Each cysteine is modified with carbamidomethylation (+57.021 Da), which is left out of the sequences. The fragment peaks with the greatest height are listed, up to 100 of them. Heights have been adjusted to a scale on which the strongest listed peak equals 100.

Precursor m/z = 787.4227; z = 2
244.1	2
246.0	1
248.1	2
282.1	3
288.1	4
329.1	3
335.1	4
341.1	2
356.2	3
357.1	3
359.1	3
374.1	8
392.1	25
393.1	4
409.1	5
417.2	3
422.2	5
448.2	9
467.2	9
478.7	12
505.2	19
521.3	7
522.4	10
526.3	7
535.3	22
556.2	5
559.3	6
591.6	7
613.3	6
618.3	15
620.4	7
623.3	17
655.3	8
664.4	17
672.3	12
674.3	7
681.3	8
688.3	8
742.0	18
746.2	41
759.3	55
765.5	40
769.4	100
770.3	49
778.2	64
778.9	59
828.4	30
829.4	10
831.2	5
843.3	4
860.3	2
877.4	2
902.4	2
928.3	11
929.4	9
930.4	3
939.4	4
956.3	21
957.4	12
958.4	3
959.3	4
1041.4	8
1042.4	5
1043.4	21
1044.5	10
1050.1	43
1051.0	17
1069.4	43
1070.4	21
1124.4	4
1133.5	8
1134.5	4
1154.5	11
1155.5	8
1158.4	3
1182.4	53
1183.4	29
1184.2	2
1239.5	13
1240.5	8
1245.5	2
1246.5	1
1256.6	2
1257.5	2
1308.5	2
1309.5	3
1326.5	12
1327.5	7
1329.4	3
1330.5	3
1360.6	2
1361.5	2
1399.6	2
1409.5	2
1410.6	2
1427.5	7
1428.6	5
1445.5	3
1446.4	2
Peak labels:
precursor-H2O²⁺	778.2
b10	1182.4
b9	1069.4
b6	746.2
y8	828.4
b10 isotope	1183.4
y4	392.1
b9²⁺	535.3
b8	956.3
b9 isotope	1070.4
y5	505.2
y6	618.3
b11	1239.5
b12	1326.5
b8²⁺	478.7
a8	928.3
a10	1154.5
y8 isotope	829.4
y4-H2O	374.1
b11 isotope	1240.5
b13	1427.5
b12 isotope	1327.5
b13 isotope	1428.6
y3	335.1
y4 isotope	393.1
b7	843.3
b12-NH3	1309.5
b12-H2O	1308.5
y2	248.1
a13	1399.6
b13-H2O	1409.5
Ranking:
  CATRQEPLLIGSTK	99%
Modifications: only the fixed ones | Molecular formula: C66H116N20O22S | Monoisotopic mass: 1572.8294 Da | Share of listed intensity explained: 42% | Cleavages seen: 8 of 13 | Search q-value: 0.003 | Source protein: Fatty acid synthase (FASN, P49327) | Position in protein: 313-326 | Taxon: Homo sapiens | Peptide ends: one end was not made by the enzyme | Stretches of unproven order: C1-E6

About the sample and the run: Sample organism: Homo sapiens. Experimental condition: strain: 293T; material: cell lysate; extract: streptavidin affinity purification. Digestion of the proteins employed trypsin. Note that the instrument was LTQ Orbitrap Velos. Fragment m/z values are accurate only to about 0.5.